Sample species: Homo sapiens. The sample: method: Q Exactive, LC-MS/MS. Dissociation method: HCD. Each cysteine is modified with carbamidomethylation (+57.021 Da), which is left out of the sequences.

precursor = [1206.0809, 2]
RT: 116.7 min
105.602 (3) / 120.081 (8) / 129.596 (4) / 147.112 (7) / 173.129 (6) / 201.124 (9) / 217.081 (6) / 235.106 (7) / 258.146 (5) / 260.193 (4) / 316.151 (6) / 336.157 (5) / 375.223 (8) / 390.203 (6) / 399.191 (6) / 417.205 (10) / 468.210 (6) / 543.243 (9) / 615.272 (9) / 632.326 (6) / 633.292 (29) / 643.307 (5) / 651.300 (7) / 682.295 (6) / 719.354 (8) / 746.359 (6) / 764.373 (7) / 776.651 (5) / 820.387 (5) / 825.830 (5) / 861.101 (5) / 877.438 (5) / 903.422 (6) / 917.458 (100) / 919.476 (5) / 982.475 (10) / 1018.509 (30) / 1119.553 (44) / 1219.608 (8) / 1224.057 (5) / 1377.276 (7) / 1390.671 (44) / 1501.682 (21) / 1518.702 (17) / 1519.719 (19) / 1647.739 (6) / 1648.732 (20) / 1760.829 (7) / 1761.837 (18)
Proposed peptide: SLDTSFLEQGDVTTPTSEQVEK - very strong, 99%
Modifications: none
Formula: C102H163N25O42
Calculated mass: 2410.1387 Da
Precursor mass error: +3.5 ppm
Bond coverage: 14 of 21
Protein's organism: Homo sapiens
Precursor neutral mass: 2410.147 Da
Fragment assignments:
105.602 (3) (?) / 120.081 (8) (F immonium) / 129.596 (4) (?) / 147.112 (7) (y1) / 173.129 (6) (a2) / 201.124 (9) (b2) / 217.081 (6) (int DT) / 235.106 (7) (int SF) / 258.146 (5) (y2-H2O) / 260.193 (4) (?) / 316.151 (6) (b3) / 336.157 (5) (int TSF) / 375.223 (8) (y3) / 390.203 (6) (int FLE) / 399.191 (6) (b4-H2O) / 417.205 (10) (b4) / 468.210 (6) (?) / 543.243 (9) (int PTSEQ) / 615.272 (9) (?) / 632.326 (6) (y5) / 633.292 (29) (b6-H2O) / 643.307 (5) (?) / 651.300 (7) (b6) / 682.295 (6) (?) / 719.354 (8) (y6) / 746.359 (6) (b7-H2O) / 764.373 (7) (b7) / 776.651 (5) (?) / 820.387 (5) (?) / 825.830 (5) (?) / 861.101 (5) (?) / 877.438 (5) (?) / 903.422 (6) (?) / 917.458 (100) (y8) / 919.476 (5) (?) / 982.475 (10) (?) / 1018.509 (30) (y9) / 1119.553 (44) (y10) / 1219.608 (8) (?) / 1224.057 (5) (?) / 1377.276 (7) (?) / 1390.671 (44) (y13) / 1501.682 (21) (y14-NH3) / 1518.702 (17) (y14) / 1519.719 (19) (y14 isotope) / 1647.739 (6) (y15) / 1648.732 (20) (?) / 1760.829 (7) (y16) / 1761.837 (18) (b17-H2O)